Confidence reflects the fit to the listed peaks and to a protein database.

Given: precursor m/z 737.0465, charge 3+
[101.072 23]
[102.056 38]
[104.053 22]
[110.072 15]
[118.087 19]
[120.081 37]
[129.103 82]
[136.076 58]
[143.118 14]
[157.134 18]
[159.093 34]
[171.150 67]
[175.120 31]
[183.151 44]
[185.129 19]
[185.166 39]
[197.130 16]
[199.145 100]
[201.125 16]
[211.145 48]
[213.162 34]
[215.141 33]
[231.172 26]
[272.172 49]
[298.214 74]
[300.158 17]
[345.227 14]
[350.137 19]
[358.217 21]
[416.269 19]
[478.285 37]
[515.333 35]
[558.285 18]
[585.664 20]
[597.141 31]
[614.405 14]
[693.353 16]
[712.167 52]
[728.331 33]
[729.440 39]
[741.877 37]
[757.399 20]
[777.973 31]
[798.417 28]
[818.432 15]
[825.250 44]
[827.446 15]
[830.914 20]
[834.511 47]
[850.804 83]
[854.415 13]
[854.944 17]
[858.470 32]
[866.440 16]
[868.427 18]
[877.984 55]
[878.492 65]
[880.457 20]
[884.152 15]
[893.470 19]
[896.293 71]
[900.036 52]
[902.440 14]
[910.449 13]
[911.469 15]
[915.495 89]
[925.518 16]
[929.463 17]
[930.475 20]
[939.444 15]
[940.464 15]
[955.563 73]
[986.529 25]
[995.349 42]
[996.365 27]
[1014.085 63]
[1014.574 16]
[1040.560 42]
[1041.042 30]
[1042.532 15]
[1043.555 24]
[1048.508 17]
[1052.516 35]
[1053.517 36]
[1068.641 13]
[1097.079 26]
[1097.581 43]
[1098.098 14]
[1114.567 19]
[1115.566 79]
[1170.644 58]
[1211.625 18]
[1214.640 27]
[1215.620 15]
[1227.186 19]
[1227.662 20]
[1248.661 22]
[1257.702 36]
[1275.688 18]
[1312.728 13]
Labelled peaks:
y1+	175.120
y3+	345.227
y4+	416.269
y5+	515.333
y6+	614.405
y7+	729.440
y8+	858.470
y9+	915.495
y10+	1043.555
y19++	1040.560
b7+	868.427
y11-NH3+	1097.581
y12-NH3+	1211.625
y17-H2O++	893.470
a1+	102.056
a2+	215.141
imm Q	101.072
imm Y	136.076
Proposed peptide: ELYGEYLLNAQGEDVVAGIR - tentative or ELYGEYLINAQGEDVVAGIR - tentative
Mass alone cannot separate the I and L versions.
Measured neutral mass: 2208.118 Da

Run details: Biological source: Desulfofundulus sp. TPOSR. The protease here was trypsin. The measurements used Orbitrap Exploris 480 as the mass spectrometer and HCD for fragmentation.